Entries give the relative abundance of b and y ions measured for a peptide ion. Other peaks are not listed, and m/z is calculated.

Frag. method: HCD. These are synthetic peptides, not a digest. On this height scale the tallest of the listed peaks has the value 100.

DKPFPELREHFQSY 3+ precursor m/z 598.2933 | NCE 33
182.081 72 y1
244.129 54 b2
269.113 63 y2
341.182 4 b3
397.172 13 y3
488.250 6 b4
540.267 11 y8^2
544.240 4 y4
625.320 20 b10^2
653.315 100 y10^2
681.299 4 y5
698.854 13 b11^2
714.346 2 b6
726.849 22 y11^2
762.883 9 b12^2
775.375 56 y12^2
806.399 2 b13^2
966.443 4 y7
1079.527 6 y8
1208.569 4 y9
1305.622 15 y10

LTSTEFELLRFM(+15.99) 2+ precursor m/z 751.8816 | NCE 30
166.053 12 y1
215.139 42 b2
313.122 28 y2
403.219 3 b4
469.223 59 y3
486.255 3 y7^2
532.261 6 b5
582.307 49 y4
695.391 46 y5
808.372 6 b7
824.433 65 y6
921.456 2 b8
971.502 100 y7
1100.544 36 y8
1190.642 15 b10
1201.592 21 y9
1288.624 47 y10
1337.710 3 b11
1389.672 8 y11

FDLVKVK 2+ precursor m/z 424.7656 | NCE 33
147.113 23 y1
246.181 27 y2
263.103 52 b2
293.718 7 y5^2
351.231 8 y6^2
374.276 49 y3
376.187 16 b3
473.345 53 y4
475.255 3 b4
586.429 81 y5
701.456 100 y6

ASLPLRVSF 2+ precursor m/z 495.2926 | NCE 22
159.076 4 b2
166.086 4 y1
253.118 3 y2
272.160 4 b3
359.716 52 y6^2
412.753 2 b8^2
416.258 26 y7^2
508.288 2 y4
621.372 3 y5
638.398 1 b6
718.425 100 y6
737.467 4 b7
824.499 5 b8
831.509 6 y7
918.541 1 y8

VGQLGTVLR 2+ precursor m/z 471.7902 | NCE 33
157.097 11 b2
175.119 16 y1
285.156 34 b3
288.203 9 y2
387.271 9 y3
398.240 2 b4
488.319 12 y4
545.341 100 y5
658.425 65 y6
786.483 9 y7
843.505 44 y8

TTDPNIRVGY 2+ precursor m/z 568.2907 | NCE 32
182.081 7 y1
203.103 11 b2
239.103 3 y2
318.130 5 b3
409.730 25 y7^2
467.243 2 y8^2
494.272 9 y4
607.356 7 y5
721.399 14 y6
818.452 100 y7
933.479 24 y8
1034.526 2 y9

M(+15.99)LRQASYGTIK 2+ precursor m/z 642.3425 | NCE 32
147.113 100 y1
260.197 43 y2
261.127 11 b2
418.266 13 y4
462.224 17 b8^2
512.748 15 b9^2
568.825 9 y10^2
581.329 11 y5
703.356 22 b6
866.419 18 b7
923.440 25 b8
1024.488 66 b9
1137.572 42 b10

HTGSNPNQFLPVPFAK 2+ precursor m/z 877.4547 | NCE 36
147.113 9 y1
218.150 33 y2
239.114 22 b2
365.218 14 y3
383.167 3 b4
418.686 9 b8^2
462.271 100 y4
492.220 8 b9^2
497.210 17 b5
548.762 3 b10^2
561.340 3 y5
594.263 2 b6
658.392 22 y6
708.306 6 b7
771.476 5 y7
836.365 14 b8
918.545 2 y8
983.433 19 b9
1096.517 23 b10
1193.570 4 b11
1257.699 5 y11
1292.638 9 b12

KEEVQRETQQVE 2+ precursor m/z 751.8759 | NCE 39
148.060 90 y1
247.129 38 y2
258.145 31 b2
387.187 38 b3
486.256 17 b4
500.757 21 b8^2
564.786 90 b9^2
614.314 17 b5
628.815 100 b10^2
889.437 41 y7
899.458 21 b7
1017.496 69 y8
1116.564 55 y9
1128.564 83 b9
1245.607 65 y10
1256.623 28 b10
1374.650 48 y11